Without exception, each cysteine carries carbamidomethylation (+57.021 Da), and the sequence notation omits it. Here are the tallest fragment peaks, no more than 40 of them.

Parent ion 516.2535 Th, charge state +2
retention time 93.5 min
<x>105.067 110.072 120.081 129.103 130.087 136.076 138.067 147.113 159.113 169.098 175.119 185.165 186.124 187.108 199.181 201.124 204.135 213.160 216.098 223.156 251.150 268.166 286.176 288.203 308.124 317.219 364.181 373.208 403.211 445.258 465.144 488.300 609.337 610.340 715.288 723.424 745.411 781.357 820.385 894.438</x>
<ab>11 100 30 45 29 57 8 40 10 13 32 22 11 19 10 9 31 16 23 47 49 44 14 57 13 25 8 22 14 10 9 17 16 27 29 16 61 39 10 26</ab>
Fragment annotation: 110.072 immonium H, 129.103 y1-H2O, 130.087 y1-NH3, 147.113 y1, 186.124 y2-H2O, 187.108 y2-NH3, 204.135 y2, 223.156 a2, 251.150 b2, 317.219 y3, 364.181 b3-H2O, 465.144 MW[Dioxidation]D internal, 715.288 b5, 781.357 y6, 894.438 y7
Best match: HLMW[Dioxidation]DLGK, probability 85%; else anything else, probability 15%
Formula: C46H70N12O13S | Calculated mass: 1030.4906 Da | Share of listed intensity explained: 47% | Source protein: Succinate dehydrogenase cytochrome b560 subunit, mitochondrial (SDHC, Q99643) | Species: Homo sapiens

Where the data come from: Origin (species): Homo sapiens. Left ventricular myocardial biopsies from patients with aortic valve stenosis, mitral valve regurgitation and healthy donor hearts were profiled by label-free proteomics to find disease- and sex-specific protein changes. Individual samples were measured on an Orbitrap Fusion, and a pooled reference peptide mix from all groups was measured on a Q Exactive HF-X. Sample details: run type: pooled QC; method: Q Exactive HF-X, label-free data-dependent acquisition, unfractionated. Digestion of the proteins employed trypsin. Spectra were acquired by HCD fragmentation.